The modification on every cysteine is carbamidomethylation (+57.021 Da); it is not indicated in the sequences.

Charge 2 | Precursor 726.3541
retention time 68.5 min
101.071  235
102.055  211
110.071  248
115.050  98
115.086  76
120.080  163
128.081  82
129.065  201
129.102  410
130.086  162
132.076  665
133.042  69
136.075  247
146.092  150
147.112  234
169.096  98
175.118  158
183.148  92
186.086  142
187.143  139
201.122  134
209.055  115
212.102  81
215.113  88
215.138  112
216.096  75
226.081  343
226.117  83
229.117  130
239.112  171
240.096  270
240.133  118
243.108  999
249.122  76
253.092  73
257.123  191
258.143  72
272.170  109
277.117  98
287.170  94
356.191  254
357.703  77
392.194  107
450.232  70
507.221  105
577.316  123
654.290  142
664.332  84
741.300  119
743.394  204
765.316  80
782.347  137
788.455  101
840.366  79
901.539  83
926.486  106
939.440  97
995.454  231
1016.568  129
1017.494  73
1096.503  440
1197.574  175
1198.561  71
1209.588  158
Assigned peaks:
immonium Q: 101.071
immonium F: 120.080
y1-H2O: 129.102
y1-NH3: 130.086
y1: 147.112
a2: 215.113
TGG internal: 216.096
b2-NH3: 226.081
b2: 243.108
b3: 356.191
y3: 392.194
y4: 507.221
y5: 654.290
y6-NH3: 765.316
y6: 782.347
y9: 995.454
y10: 1096.503
y11: 1209.588
Putative peptide: NQITGGVQFDNMK, 99%
Modifications: none
Calculated mass: 1450.6875 Da
Share of listed intensity explained: 41%
Cleavages seen: 8 of 12
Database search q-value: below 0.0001
Taxon: Sparus aurata
Precursor neutral mass: 1450.694 Da
Order not fixed by the main ion series: N1-Q2, G5-V7, N11-M12

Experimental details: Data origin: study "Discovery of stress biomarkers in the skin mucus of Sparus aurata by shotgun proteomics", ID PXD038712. This one is from Sparus aurata. Sample conditions: material: skin mucus; treatment: hypoxia. Proteolytic enzyme: trypsin. The peptides were measured on Q Exactive.